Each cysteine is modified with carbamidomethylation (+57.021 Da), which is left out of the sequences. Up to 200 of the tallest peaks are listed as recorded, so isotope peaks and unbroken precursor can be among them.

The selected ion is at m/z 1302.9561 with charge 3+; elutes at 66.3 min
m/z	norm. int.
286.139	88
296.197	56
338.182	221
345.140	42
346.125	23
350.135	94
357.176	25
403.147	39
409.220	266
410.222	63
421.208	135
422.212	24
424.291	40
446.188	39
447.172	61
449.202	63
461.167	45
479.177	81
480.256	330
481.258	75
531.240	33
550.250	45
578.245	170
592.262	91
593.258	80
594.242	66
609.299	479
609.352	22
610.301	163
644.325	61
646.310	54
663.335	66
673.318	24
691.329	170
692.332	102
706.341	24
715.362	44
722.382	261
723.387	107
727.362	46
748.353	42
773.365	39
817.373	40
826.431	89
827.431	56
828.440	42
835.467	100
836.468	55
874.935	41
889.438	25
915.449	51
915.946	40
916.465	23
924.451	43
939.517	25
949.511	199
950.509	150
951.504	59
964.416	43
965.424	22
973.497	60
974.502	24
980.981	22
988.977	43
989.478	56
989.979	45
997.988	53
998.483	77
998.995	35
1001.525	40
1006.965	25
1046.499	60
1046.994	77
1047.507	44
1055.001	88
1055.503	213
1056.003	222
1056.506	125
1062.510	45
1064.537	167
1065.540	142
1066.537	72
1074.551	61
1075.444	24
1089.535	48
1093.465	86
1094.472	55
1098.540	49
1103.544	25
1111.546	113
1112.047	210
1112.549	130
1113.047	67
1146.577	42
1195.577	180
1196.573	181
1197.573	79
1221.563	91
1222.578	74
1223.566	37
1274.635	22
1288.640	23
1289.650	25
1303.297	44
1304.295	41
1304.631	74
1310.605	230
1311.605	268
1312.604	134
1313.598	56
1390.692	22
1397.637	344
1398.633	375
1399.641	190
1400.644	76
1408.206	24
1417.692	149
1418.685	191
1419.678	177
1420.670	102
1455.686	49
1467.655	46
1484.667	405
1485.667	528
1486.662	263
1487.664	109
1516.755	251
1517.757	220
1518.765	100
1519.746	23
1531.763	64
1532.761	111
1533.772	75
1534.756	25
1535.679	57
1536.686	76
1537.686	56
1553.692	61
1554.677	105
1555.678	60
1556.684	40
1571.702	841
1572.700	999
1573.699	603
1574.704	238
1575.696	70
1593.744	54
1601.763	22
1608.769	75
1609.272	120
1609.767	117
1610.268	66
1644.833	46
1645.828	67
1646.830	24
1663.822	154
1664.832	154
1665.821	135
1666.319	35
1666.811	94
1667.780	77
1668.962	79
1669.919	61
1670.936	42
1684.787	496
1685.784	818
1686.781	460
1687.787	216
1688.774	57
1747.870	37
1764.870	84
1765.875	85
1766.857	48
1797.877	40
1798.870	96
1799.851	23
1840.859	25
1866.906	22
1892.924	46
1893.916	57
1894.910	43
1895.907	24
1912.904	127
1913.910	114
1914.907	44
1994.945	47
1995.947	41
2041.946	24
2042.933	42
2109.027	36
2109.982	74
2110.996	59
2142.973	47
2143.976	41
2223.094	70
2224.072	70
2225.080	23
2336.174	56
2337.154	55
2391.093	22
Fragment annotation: 338.182 [y2 +YR]; 409.220 [y3 +A]; 480.256 [y4 +A]; 609.299 [y5 +E]; 722.382 [y6 +I]; 835.467 [y7 +L]; 949.511 [y8 +N]; 1064.537 [y9 +D]; 1195.577 [y10 +M]; 1310.605 [y11 +D]; 1397.637 [y12 +S]; 1484.667 [y13 +S]; 1571.702 [y14 +S]; 1684.787 [y15 +L]; 1797.877 [y16 +I]; 1912.904 [y17 +N(+0.98)]; 2041.946 [y18 +E]; 2142.973 [y19 +T]; 2391.093 [y21 +FT]; 1608.769 [y29(2+)]; 286.139 [b3 +VEG]; 449.202 [b4 +Y]; 578.245 [b5 +E]; 691.329 [b6 +I]; 748.353 [b7 +G]; 1093.465 [b10 +SEE]; 1221.563 [b11 +K]; 1417.692 [b13 +PV]; 1516.755 [b14 +V]; 1663.822 [b15 +F]; 1764.870 [b16 +T]; 1994.945 [b18 +TE]; 997.988 [b18(2+)]; 2109.982 [b19 +N(+0.98)]; 1055.503 [b19(2+)]; 1112.047 [b20(2+) +I]; 2336.174 [b21 +L]; 1536.686 [b28(2+)]; 1467.655 [y13-NH3]; 1553.692 [y14-H2O]; 1554.677 [y14-NH3]; 673.318 [b6-H2O]; 817.373 [b8-H2O]; 924.451 [b17-H2O(2+)]; 988.977 [b18-H2O(2+)]; 1046.499 [b19-H2O(2+)]; 421.208 [a4]; 550.250 [a5]; 663.335 [a6]; 296.197 [PVV internal]; 346.125 [SEE internal]; 350.135 [EGY internal]; 403.147 [GSEE internal]; 424.291 [KPVV internal]; 447.172 [TTEN(+0.98) internal]; 479.177 [EGYE internal]; 410.222 [y3 iso1]; 422.212 [a4 iso1]; 481.258 [y4 iso1]; 610.301 [y5 iso1]; 692.332 [b6 iso1]; 723.387 [y6 iso1]; 836.468 [y7 iso1]; 950.509 [y8 iso1]; 951.504 [y8 iso2]; 989.478 [b18-H2O(2+) iso1]; 989.979 [b18-H2O(2+) iso2]; 998.483 [b18(2+) iso1]; 1046.994 [b19-H2O(2+) iso1]; 1056.003 [b19(2+) iso1]; 1056.506 [b19(2+) iso2]; 1065.540 [y9 iso1]; 1066.537 [y9 iso2]; 1094.472 [b10 iso1]; 1112.549 [b20(2+) iso1]; 1113.047 [b20(2+) iso2]; 1196.573 [y10 iso1]; 1197.573 [y10 iso2]; 1311.605 [y11 iso1]; 1312.604 [y11 iso2]; 1313.598 [y11 iso3]; 1398.633 [y12 iso1]; 1399.641 [y12 iso2]; 1400.644 [y12 iso3]; 1418.685 [b13 iso1]; 1419.678 [b13 iso2]; 1420.670 [b13 iso3]; 1485.667 [y13 iso1]; 1486.662 [y13 iso2]; 1487.664 [y13 iso3]; 1517.757 [b14 iso1]; 1518.765 [b14 iso2]; 1555.678 [y14-NH3 iso1]; 1556.684 [y14-NH3 iso2]; 1572.700 [y14 iso1]; 1573.699 [y14 iso2]; 1574.704 [y14 iso3]; 1609.272 [y29(2+) iso1]; 1609.767 [y29(2+) iso2]; 1610.268 [y29(2+) iso3]; 1664.832 [b15 iso1]; 1665.821 [b15 iso2]; 1666.811 [b15 iso3]; 1685.784 [y15 iso1]; 1686.781 [y15 iso2]; 1687.787 [y15 iso3]; 1765.875 [b16 iso1]; 1913.910 [y17 iso1]; 1914.907 [y17 iso2]; 1995.947 [b18 iso1]; 2042.933 [y18 iso1]; 2110.996 [b19 iso1]; 2143.976 [y19 iso1]
Peptide: VEGYEIGSEEKPVVFTTEN(+0.98)ILSSSDMDNLIEAAYR, 98%
PTMs: deamidation on N19 | Mass error: +1.5 ppm | Matched intensity: 81% | Cleavages seen: 28 of 34 | Taxon: Synechocystis sp. | Order not shown by the fragments: V1-G3, S8-E10, P12-V13, Y34-R35

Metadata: In terms of species, the sample is from Synechocystis sp. PCC 6803 substr. GT-I. Experimental condition: strain: PCC 6803 substrain GT-I; material: cells; medium: BG-11; setting: turbidostat photobioreactor, artificial day-night light regime, 7% CO2. The proteins had been digested by trypsin. The instrument was Q Exactive HF, and the fragmentation method was HCD.